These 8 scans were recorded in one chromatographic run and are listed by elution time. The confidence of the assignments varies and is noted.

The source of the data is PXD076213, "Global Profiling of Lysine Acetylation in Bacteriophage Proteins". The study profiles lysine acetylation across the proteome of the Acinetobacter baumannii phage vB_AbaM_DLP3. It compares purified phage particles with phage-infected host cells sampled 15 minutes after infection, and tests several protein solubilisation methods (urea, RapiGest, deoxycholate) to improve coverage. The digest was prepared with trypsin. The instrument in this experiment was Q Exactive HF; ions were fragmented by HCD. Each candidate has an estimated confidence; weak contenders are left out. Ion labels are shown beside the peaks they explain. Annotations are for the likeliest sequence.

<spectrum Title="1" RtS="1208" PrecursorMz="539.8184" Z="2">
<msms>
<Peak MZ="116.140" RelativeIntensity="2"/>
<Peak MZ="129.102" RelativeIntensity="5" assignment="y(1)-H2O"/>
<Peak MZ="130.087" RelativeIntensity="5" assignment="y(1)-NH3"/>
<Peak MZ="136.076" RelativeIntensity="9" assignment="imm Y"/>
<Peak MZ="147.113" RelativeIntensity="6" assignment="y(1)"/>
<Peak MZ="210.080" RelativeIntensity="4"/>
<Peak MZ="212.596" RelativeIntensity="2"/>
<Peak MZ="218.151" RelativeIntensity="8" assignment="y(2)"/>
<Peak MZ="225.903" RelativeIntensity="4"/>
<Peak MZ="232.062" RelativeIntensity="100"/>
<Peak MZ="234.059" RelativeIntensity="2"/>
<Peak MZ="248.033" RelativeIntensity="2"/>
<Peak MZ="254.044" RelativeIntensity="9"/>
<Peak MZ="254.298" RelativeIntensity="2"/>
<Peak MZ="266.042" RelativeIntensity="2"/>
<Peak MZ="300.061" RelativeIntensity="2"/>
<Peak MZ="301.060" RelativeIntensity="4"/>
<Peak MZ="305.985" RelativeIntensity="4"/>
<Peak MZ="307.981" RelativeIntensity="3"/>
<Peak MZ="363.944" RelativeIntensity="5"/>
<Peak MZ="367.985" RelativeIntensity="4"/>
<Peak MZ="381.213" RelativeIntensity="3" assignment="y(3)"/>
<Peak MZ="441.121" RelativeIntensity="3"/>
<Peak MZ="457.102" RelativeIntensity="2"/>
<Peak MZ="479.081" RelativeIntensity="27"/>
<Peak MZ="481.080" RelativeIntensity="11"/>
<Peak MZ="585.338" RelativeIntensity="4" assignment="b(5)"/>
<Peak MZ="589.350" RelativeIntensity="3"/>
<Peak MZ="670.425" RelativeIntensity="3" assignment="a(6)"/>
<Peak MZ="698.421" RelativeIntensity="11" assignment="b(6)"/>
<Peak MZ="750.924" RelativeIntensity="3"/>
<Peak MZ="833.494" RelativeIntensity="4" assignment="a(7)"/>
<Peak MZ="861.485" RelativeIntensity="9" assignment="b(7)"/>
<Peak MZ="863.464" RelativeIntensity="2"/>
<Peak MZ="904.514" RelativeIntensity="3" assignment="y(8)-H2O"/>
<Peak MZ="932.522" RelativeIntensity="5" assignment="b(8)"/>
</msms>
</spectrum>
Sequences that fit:
  RVEISIYAK [0.75]
Precursor neutral mass: 1077.622 Da

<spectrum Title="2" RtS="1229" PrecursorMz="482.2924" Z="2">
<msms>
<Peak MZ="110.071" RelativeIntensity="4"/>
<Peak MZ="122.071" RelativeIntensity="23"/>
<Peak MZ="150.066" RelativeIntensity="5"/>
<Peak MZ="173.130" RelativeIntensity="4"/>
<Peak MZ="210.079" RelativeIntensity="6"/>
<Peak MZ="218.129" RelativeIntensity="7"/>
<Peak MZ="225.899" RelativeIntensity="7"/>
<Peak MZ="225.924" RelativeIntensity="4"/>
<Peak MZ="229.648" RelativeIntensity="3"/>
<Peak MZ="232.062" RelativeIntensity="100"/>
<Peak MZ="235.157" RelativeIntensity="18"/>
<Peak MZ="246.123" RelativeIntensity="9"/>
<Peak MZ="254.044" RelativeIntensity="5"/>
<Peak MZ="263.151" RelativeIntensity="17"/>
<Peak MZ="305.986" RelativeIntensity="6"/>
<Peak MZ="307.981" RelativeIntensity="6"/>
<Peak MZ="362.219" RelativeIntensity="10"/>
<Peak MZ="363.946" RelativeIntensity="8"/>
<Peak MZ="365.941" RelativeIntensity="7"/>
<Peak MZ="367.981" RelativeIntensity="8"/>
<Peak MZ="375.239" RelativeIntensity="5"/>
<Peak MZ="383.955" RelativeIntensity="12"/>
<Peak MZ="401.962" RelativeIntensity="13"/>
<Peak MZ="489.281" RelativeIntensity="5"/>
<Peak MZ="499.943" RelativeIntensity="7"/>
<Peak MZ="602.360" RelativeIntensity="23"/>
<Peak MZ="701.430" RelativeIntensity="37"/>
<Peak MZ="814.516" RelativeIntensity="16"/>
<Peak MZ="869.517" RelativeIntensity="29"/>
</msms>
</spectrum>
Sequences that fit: no reliable match
Precursor neutral mass: 962.570 Da

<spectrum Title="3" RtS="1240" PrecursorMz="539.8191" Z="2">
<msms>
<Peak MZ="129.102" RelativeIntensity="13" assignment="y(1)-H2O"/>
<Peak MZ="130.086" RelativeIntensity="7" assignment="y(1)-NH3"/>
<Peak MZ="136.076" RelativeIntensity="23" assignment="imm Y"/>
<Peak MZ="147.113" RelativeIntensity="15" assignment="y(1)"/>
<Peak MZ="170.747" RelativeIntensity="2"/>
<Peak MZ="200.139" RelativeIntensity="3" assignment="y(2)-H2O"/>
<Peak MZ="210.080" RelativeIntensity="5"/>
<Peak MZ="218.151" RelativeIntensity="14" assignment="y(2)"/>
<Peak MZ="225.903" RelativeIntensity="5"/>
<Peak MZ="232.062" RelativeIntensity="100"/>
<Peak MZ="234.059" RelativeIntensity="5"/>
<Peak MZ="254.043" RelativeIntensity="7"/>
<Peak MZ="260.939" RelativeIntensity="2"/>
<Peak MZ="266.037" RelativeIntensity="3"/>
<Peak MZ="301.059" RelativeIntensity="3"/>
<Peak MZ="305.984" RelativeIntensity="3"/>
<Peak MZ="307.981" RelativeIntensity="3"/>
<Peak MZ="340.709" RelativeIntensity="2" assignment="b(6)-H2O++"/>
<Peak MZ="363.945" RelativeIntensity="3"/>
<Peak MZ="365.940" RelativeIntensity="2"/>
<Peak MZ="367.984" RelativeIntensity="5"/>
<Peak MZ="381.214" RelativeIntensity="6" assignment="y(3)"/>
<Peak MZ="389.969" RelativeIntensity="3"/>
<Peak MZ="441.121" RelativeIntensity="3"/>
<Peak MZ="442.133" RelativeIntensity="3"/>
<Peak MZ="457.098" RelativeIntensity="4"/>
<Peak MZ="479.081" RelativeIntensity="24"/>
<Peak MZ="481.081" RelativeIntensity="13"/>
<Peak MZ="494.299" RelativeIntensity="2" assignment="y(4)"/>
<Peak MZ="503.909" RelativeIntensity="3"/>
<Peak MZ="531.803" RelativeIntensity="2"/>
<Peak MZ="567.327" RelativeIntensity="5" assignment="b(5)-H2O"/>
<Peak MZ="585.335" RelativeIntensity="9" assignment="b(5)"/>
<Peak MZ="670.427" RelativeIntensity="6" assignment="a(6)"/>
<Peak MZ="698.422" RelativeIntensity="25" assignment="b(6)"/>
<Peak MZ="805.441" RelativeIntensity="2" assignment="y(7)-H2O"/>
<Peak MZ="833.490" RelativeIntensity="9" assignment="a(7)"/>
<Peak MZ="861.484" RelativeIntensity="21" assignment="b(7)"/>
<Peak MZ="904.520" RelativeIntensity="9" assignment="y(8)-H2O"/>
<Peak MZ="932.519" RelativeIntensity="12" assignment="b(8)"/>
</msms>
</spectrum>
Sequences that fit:
  RVEISIYAK [0.85]
Calculated mass: 1077.6182 Da
Precursor mass error: +5.0 ppm
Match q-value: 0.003
Precursor neutral mass: 1077.624 Da

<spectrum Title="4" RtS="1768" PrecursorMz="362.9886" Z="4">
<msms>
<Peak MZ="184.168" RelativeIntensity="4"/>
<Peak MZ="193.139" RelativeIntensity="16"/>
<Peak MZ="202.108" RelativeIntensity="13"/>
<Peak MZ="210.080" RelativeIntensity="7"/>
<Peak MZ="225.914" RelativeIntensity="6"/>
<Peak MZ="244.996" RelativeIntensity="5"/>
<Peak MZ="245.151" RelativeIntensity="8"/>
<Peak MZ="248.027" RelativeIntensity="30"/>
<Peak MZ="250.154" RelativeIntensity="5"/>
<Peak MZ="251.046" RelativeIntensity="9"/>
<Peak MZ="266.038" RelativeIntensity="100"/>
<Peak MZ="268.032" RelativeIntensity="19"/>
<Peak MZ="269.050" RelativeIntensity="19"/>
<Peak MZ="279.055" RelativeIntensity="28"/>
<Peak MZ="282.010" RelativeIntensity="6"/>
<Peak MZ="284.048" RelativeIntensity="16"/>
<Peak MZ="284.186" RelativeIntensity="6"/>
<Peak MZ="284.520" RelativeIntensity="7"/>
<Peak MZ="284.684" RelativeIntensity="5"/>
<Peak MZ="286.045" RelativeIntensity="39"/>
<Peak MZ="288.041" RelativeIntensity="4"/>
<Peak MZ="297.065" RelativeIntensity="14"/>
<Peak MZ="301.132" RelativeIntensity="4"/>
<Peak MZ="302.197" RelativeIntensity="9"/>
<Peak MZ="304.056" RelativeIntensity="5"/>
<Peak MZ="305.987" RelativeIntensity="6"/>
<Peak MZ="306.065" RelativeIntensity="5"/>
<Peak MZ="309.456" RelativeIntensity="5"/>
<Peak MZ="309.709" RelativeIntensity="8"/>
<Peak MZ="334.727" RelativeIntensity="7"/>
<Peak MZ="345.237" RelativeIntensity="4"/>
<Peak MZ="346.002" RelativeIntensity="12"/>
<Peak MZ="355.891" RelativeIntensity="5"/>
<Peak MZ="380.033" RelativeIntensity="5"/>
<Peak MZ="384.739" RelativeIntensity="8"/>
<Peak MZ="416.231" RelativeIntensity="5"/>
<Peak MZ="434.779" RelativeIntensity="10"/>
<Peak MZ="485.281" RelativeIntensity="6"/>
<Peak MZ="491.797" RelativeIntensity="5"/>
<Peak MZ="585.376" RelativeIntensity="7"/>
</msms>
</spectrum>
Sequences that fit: no peptide assigned
Precursor neutral mass: 1447.925 Da

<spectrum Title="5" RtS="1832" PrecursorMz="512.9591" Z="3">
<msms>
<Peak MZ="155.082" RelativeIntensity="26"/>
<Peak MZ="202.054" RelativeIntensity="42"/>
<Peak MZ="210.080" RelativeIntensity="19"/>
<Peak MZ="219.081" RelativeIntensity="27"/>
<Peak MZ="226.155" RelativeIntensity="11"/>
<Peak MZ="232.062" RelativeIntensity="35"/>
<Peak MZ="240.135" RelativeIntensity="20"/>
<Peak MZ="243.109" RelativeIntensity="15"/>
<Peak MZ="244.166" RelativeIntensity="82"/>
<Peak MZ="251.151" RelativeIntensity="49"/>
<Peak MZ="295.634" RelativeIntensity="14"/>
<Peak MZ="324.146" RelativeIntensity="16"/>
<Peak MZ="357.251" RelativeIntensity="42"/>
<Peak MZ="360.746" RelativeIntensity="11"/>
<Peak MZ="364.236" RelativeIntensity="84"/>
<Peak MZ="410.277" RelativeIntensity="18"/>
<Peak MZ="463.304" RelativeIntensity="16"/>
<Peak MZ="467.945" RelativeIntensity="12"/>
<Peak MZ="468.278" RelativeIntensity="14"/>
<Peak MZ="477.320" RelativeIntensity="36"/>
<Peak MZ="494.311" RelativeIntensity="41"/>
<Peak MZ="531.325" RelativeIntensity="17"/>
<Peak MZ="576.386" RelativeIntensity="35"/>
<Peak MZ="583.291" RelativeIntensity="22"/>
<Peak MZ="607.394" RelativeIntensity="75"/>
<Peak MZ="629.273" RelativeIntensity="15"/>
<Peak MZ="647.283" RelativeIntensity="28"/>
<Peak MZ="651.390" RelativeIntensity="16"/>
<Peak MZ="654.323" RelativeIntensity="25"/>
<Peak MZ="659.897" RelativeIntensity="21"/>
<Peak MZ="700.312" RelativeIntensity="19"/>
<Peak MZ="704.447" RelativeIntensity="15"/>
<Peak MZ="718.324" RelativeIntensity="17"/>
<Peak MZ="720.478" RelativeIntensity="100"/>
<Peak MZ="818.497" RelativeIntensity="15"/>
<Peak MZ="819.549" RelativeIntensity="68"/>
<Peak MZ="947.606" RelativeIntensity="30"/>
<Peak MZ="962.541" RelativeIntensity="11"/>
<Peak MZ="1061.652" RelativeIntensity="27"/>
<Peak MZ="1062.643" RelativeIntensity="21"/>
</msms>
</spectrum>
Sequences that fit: no confident match
Precursor neutral mass: 1535.855 Da

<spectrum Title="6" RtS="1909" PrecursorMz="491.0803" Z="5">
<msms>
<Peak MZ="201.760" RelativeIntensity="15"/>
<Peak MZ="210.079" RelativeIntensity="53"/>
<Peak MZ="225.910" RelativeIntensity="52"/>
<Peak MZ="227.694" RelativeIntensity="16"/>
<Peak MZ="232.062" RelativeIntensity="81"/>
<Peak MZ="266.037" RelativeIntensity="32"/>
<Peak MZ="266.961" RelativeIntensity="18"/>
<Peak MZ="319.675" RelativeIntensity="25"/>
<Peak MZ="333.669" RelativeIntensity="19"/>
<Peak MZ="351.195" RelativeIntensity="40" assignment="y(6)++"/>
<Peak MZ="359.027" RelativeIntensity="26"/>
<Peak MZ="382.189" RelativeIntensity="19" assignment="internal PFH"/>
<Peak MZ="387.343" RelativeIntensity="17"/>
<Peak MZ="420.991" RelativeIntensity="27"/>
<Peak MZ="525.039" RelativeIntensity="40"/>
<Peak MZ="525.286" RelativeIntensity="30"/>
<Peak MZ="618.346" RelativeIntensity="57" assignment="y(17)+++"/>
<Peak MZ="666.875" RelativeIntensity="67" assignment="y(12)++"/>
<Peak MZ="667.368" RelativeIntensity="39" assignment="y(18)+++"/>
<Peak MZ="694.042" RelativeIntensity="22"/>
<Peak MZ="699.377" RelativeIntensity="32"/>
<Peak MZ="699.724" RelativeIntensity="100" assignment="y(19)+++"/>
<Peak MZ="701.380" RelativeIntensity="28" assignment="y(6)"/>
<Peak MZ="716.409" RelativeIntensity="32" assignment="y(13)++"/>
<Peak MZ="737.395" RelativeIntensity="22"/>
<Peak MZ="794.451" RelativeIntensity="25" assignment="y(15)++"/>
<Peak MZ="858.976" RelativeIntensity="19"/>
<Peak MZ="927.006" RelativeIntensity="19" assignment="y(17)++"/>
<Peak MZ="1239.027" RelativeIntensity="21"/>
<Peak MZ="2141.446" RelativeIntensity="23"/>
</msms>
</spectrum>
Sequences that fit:
  LAGLPFHQGVVAAVRPHPTLNEK [0.90]
Calculated mass: 2450.3546 Da
Precursor mass error: +4.3 ppm
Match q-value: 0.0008
Precursor neutral mass: 2450.365 Da

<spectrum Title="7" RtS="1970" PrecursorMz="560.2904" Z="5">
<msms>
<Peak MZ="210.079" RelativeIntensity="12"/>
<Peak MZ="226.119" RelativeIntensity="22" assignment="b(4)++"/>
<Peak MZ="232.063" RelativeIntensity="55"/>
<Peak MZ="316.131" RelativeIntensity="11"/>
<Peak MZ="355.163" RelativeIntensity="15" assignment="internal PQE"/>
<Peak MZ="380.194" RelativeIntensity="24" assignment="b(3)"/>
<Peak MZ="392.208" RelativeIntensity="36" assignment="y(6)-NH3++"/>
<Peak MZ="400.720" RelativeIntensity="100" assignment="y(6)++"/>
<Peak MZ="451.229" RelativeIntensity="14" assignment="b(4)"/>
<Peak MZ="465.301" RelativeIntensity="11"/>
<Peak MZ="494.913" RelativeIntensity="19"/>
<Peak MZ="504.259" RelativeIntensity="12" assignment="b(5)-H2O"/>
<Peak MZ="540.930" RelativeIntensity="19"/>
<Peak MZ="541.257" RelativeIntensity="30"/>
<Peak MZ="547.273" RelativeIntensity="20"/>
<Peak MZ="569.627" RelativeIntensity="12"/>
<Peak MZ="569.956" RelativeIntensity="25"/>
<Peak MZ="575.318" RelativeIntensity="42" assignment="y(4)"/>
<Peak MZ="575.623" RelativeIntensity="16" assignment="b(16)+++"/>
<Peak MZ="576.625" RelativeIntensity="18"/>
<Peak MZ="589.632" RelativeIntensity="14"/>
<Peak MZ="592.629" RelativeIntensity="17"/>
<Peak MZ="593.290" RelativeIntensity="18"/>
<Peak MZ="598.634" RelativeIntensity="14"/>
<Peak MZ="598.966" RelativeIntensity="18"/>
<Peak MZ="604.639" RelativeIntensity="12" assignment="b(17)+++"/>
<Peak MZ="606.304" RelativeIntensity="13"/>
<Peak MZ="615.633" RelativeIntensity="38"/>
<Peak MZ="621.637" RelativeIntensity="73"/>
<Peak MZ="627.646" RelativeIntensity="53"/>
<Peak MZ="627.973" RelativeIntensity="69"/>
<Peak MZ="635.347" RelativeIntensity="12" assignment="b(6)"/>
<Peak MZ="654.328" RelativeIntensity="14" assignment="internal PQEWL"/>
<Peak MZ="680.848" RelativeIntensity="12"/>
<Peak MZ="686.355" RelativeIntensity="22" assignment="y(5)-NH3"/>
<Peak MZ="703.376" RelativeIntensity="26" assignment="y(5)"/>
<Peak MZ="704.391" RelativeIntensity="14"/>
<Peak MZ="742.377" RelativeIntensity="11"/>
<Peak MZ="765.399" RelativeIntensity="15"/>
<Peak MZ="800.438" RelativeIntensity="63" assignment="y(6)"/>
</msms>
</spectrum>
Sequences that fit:
  EIHAALPNTHLVM[+15.9949]HGSSSVPQEWLK [0.90]
Calculated mass: 2796.4017 Da
Precursor mass error: +5.0 ppm
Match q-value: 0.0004
Precursor neutral mass: 2796.416 Da

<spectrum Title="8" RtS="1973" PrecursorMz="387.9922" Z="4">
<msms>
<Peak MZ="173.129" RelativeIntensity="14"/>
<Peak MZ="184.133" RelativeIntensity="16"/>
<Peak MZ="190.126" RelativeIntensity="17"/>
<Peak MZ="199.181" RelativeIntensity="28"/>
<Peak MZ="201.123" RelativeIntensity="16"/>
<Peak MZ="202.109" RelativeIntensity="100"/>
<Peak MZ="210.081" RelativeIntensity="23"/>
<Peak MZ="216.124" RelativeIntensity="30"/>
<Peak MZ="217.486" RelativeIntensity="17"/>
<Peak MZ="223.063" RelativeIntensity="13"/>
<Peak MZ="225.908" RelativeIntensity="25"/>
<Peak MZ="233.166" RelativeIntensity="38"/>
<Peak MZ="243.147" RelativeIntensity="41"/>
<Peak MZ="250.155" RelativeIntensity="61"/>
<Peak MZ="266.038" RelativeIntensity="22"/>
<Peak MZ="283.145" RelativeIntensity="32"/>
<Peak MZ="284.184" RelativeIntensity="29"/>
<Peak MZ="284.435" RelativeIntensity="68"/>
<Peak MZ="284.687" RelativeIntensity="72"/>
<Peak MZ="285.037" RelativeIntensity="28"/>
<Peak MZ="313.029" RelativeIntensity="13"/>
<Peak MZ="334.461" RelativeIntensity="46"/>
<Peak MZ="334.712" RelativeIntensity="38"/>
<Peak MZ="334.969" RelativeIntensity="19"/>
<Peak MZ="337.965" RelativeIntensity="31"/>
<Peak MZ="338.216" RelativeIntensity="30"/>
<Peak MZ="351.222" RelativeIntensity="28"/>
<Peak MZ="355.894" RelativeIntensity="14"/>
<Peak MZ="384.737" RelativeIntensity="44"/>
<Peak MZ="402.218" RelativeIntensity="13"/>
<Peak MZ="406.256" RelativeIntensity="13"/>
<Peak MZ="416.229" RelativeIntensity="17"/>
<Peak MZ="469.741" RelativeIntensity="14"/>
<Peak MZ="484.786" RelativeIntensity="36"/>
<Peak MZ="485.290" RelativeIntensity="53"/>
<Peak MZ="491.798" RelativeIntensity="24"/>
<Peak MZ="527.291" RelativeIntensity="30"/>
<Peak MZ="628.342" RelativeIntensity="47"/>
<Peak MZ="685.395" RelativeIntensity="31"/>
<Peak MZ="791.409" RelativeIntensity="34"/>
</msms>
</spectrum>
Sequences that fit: unassigned
Precursor neutral mass: 1547.940 Da